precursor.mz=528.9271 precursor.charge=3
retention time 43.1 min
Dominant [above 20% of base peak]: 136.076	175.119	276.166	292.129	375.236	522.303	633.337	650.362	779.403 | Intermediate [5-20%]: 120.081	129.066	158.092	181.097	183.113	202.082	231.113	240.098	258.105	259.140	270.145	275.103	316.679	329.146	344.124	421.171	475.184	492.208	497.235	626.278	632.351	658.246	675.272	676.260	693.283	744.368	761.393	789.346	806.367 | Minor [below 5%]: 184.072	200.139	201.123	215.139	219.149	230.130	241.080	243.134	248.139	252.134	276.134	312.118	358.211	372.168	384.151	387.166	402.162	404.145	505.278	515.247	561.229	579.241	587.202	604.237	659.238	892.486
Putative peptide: YQEASNLEQFVTR (very high)
Modifications: none
Error: +0.9 ppm
Backbone bonds with an ion: 11 of 12
Protein: N-terminal EF-hand calcium-binding protein 1 (NECAB1, Q8N987)
Species: Homo sapiens
Observed mass: 1583.759 Da
Residues the ladder does not order: Y1-Q2
Marked peaks: {"y1": 175.119, "y2": 276.166, "y3": 375.236, "y4": 522.303, "y5": 650.362, "y6": 779.403, "y7": 892.486, "b2": 292.129, "b3": 421.171, "b4": 492.208, "b5": 579.241, "b6": 693.283, "b7": 806.367, "y1-NH3": 158.092, "y2-NH3": 259.140, "y3-NH3": 358.211, "y4-NH3": 505.278, "y5-H2O": 632.351, "y5-NH3": 633.337, "y5-H2O++": 316.679, "y6-H2O": 761.393, "b2-NH3": 275.103, "b3-NH3": 404.145, "b4-NH3": 475.184, "b5-H2O": 561.229, "b6-H2O": 675.272, "b6-NH3": 676.260, "b7-NH3": 789.346, "VT-H2O internal": 183.113, "SN-H2O internal": 184.072, "VT internal": 201.123, "SN internal": 202.082, "LE-CO internal": 215.139, "LE internal": 243.134, "QF-CO internal": 248.139, "QF internal": 276.134, "QEA internal": 329.146, "EASN internal": 402.162, "immonium F": 120.081, "immonium Y": 136.076}

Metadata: Sample: Homo sapiens. Fragmented using HCD.